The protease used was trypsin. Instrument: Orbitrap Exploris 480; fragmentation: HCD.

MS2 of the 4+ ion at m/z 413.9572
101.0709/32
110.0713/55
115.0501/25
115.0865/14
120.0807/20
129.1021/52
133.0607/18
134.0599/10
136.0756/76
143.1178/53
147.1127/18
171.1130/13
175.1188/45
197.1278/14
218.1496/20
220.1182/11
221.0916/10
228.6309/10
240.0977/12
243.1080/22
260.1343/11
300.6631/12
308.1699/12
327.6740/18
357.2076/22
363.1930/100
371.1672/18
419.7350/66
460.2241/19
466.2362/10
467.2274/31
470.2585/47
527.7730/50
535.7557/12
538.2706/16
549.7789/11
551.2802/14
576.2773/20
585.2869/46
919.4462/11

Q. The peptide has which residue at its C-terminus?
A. Arginine, symbol R.

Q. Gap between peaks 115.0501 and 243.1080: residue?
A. The gap comes to 128.0579. The residue that fits is glutamine (Q), residue mass 128.0586.

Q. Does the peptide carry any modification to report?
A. Nope.

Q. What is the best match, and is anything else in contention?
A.
  GGQQIDDTLAAHRDR (almost certain)

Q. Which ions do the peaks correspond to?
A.
363.19	y6^2
419.74	y7^2
110.07	immonium H
527.77	y9^2
470.26	y8^2
585.29	y10^2
175.12	y1
101.07	immonium Q
467.23	b5-NH3
115.05	b2
243.11	b3
576.28	y10-H2O^2
327.67	y5^2
371.17	b4
466.24	b5-H2O

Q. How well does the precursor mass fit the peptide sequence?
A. The deviation from the calculated m/z of 413.9579 is -1.8 ppm.

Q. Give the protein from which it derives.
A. Xylose isomerase-like TIM barrel domain-containing protein (pRL120025, Q1M578, Rhizobium johnstonii), residues 187 to 201 (shared; other genes: 1).